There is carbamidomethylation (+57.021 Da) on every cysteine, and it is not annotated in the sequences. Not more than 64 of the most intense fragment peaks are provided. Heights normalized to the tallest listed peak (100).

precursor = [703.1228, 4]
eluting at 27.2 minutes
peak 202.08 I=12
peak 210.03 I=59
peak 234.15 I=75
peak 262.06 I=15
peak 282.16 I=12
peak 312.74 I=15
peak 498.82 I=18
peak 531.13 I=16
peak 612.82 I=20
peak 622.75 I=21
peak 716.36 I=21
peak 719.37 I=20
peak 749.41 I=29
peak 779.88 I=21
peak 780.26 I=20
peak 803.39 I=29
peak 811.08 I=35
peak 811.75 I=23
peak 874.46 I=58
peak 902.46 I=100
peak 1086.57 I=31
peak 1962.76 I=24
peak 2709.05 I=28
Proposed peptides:
#1 SNIRNMSVIAHVDHGKSTLTDSLVSK: highly likely
Modified residues: none
Theoretical neutral mass: 2808.4552 Da
Precursor mass error: +2.4 ppm
Explained intensity: 53%
Taxon: Salmo salar
Marked peaks: 234.15: y2; 749.41: y7; 202.08: b2; 716.36: b6; 803.39: b7; 902.46: b8; 1086.57: b10; 719.37: b13^2+; 874.46: a8

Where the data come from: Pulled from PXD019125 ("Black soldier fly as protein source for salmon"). Sample: Salmo salar. Sample conditions: material: skin mucus; time: 7 weeks of feeding. Proteins were digested with trypsin. The instrument in this experiment was Q Exactive; ions were fragmented by HCD.